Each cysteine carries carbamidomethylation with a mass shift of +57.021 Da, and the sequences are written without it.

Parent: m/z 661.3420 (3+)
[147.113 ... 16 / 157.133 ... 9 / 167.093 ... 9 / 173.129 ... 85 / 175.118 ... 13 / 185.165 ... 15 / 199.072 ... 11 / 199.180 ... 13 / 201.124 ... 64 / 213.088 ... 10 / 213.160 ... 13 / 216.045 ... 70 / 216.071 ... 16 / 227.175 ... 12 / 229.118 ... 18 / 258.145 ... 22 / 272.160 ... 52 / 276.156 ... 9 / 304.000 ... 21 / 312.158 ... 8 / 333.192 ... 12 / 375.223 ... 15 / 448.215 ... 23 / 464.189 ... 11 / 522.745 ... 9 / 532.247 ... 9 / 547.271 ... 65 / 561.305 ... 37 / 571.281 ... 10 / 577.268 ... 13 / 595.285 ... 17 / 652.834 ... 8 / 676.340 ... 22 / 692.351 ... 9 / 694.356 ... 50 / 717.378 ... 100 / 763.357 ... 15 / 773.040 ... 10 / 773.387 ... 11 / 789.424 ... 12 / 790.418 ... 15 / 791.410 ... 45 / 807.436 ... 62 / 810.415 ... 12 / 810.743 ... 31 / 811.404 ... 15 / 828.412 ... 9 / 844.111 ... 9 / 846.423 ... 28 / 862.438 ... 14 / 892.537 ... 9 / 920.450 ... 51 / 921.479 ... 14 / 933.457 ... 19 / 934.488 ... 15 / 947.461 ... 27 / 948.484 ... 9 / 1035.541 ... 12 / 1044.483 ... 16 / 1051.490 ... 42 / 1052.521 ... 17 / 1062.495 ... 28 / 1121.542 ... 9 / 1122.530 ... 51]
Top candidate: ENHTLVLLDTEGLGDVEK
P(correct): 99%
Formula: C85H140N22O32
Theoretical neutral mass: 1981.0004 Da
Precursor mass error: +1.9 ppm
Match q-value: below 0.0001
Protein: Guanylate binding protein family member 6 (LOC513659, F1N1I1)
Residues: 89-106
Species: Bos taurus
Order not fixed by the main ion series: E1-L5, G12-L13, G14-D15
Interpreted peaks: y1 = 147.113; y2-18 = 258.145; y2 = 276.156; y3 = 375.223; b4-18 = 464.189; y10-18(2+) = 522.745; y5 = 547.271; b5-18 = 577.268; b5 = 595.285; b12-18(2+) = 652.834; b6-18 = 676.340; b6 = 694.356; y7 = 717.378; b7-18 = 789.424; b7-17 = 790.418; b7 = 807.436; y8-18 = 828.412; y8 = 846.423; y9 = 947.461; b9 = 1035.541; y10-18 = 1044.483; y10 = 1062.495

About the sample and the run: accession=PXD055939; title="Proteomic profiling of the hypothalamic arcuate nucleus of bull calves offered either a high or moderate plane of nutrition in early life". The sample analysed here came from Bos taurus. Sample conditions: material: hypothalamic arcuate nucleus. The digest was prepared with trypsin. For these measurements the instrument was Q Exactive HF and fragmentation was done by HCD.